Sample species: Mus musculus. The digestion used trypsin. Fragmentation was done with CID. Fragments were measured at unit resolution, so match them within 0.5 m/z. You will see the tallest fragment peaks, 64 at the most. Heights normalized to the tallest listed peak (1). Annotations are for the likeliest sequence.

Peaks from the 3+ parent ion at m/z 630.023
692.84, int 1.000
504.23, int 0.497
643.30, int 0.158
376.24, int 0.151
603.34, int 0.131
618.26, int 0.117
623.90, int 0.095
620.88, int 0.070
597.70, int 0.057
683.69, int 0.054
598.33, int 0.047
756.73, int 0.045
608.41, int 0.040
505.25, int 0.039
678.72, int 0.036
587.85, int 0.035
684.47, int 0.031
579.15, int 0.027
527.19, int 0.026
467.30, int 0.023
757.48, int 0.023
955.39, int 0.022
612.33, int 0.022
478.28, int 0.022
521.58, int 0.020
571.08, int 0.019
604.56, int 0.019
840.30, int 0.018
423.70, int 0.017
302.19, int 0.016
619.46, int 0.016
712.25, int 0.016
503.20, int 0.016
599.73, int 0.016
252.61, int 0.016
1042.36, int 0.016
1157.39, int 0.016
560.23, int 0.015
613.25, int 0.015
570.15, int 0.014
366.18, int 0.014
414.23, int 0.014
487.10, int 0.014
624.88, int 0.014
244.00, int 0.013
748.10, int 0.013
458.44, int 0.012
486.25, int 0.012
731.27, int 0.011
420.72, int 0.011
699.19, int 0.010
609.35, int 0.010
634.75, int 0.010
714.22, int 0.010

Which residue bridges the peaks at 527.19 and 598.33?
Subtraction gives 71.14, which matches the residue mass of alanine (A) (71.04).

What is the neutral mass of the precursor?
Take the m/z, subtract 1.00728, multiply what remains by 3, and you get 1887.047 Da.

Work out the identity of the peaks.
376.24 is y1+ +K(tmt), 504.23 is y2+ +Q, 603.34 is y3+ +V, 467.30 is y6++ +SDQ, 527.19 is b3+ +(tmt)-ALL, 598.33 is b4+ +A, 955.39 is b7+ +NQD, 478.28 is b7++, 521.58 is b8++ +S, 579.15 is b9++ +D, 643.30 is b10++ +Q, 692.84 is b11++ +V, 756.73 is b12++ +Q, 683.69 is b11-H2O++, 623.90 is p-H2O+++, 505.25 is y2+ M+1

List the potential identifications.
* (tmt)-ALLANQDSDQVQK(tmt) (confidence 99%)

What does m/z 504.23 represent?
The peak at m/z 504.23 is y2+: the last 2 residues (QK), charge 1+.